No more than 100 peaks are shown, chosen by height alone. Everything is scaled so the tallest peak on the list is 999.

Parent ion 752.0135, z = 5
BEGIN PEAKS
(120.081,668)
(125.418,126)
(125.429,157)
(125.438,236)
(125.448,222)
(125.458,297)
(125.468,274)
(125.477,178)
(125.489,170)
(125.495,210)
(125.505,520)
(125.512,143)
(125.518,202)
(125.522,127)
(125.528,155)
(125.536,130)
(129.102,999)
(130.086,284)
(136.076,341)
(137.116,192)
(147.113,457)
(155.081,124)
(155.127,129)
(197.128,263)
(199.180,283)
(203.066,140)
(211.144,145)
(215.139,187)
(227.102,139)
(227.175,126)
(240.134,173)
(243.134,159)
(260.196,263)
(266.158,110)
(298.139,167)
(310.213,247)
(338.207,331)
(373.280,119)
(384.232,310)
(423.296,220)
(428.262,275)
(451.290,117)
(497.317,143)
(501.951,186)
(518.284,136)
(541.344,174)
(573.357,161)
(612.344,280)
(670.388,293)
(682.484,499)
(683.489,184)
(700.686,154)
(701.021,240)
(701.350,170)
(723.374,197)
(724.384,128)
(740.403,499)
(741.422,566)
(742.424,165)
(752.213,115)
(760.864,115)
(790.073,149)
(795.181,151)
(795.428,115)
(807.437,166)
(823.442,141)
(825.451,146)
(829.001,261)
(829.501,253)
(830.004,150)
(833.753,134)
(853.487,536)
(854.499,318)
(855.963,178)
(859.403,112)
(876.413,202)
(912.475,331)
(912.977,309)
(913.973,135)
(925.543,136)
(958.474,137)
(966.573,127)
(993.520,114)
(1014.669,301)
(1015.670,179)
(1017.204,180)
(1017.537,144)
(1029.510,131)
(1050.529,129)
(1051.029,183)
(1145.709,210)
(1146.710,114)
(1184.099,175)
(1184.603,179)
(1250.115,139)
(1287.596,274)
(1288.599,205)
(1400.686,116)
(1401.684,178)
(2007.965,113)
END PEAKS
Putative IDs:
- (-17.03)-QIILEKEETEELKRFDDPGLMLMGFKPLVLLK	fairly high
Modifications: cyclisation to pyroglutamate on the N-terminus; Formula: C173H283N39O49S2; Theoretical neutral mass: 3755.0293 Da; Precursor error: +0.5 ppm; Bonds covered: 10 of 31; Taxon: Homo sapiens; Residues whose order the peaks leave open: Q1-I3, E5-D17, P18-L20, M21-L22, G24-K26, P27-V29
Peak identities: y1 147.113, y2 260.196, y3 373.280, y6 682.484, y9 1014.669, y10 1145.709, y10²⁺ 573.357, y15²⁺ 829.001, b3 338.207, b4 451.290, b17²⁺ 1050.529, b17³⁺ 700.686, b20²⁺ 1184.099, y1-H2O 129.102, y1-NH3 130.086, a2 197.128, a3 310.213, a4 423.296, imm F 120.081, y6 iso1 683.489, b17³⁺ iso1 701.021, b17³⁺ iso2 701.350, y15²⁺ iso1 829.501, y15²⁺ iso2 830.004, y9 iso1 1015.670, b17²⁺ iso1 1051.029, y10 iso1 1146.710, b20²⁺ iso1 1184.603

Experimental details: Sample source (organism): Homo sapiens. Recorded for this sample: material: Burkitt lymphoma cells; extract: whole proteome; method: Q Exactive LC-MS/MS. The sample was digested using trypsin. Dissociation method: HCD.